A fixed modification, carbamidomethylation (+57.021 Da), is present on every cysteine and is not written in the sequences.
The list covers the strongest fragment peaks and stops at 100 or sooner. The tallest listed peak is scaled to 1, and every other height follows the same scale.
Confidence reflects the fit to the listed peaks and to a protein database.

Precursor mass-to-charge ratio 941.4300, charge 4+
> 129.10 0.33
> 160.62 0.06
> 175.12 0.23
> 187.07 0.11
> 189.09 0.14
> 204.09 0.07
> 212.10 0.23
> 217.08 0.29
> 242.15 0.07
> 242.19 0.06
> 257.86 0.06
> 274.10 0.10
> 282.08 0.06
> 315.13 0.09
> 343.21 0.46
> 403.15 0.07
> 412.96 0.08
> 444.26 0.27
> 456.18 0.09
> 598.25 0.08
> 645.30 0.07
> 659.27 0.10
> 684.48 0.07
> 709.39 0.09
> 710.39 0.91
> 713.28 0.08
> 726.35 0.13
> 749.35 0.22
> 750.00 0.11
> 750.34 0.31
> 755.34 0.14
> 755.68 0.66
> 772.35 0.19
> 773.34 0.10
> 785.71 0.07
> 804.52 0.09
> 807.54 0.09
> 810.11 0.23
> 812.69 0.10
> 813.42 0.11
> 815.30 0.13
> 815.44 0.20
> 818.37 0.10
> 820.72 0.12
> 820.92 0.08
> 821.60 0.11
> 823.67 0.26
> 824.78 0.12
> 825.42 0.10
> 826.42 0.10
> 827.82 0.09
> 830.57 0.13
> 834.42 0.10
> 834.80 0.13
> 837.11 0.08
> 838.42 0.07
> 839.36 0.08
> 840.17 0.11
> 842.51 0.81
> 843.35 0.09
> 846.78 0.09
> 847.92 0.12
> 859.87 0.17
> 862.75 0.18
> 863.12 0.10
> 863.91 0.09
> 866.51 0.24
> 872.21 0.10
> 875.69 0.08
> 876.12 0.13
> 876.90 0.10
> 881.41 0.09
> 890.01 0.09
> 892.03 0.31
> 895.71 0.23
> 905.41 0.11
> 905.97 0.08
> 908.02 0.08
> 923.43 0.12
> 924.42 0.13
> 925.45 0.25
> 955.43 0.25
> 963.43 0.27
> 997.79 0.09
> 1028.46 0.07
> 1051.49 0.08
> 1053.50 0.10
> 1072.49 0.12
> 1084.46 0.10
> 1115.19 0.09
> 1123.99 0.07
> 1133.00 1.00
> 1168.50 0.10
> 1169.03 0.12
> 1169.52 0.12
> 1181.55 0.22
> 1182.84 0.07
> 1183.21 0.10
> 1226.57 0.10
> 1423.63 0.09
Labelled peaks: 175.12 = y1 +R; 343.21 = y3 +PA; 444.26 = y4 +T; 709.39 = y6 +QH; 838.42 = y7 +E; 925.45 = y8 +S; 1053.50 = y9 +Q; 1181.55 = y10 +Q; 905.41 = y15++; 1084.46 = y18++ +NED; 1133.00 = y19++ +P; 755.68 = y19+++; 1168.50 = y20++ +A; 217.08 = b2 +SE; 274.10 = b3 +G; 403.15 = b4 +E; 659.27 = b6 +QQ; 772.35 = b7 +L; 749.35 = b14++; 1123.99 = y19-H2O++; 189.09 = a2; 456.18 = int(PNED); 598.25 = int(PNNSNA); 710.39 = y6 isotope
Likeliest peptide: SEGEQQLKPNNSNAPNEDQEEEIQQSEQHTPAR as its M+1 isotope
Match probability: 0.90
Molecular formula: C151H237N49O64; From protein: Transmembrane protein 31 (TMEM31, Q5JXX7); Position in protein: 7-39; Organism: Homo sapiens

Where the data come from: Taxon: Homo sapiens. Recorded for this sample: material: ejaculated spermatozoa. Proteins were proteolysed with trypsin. Acquired with HCD fragmentation.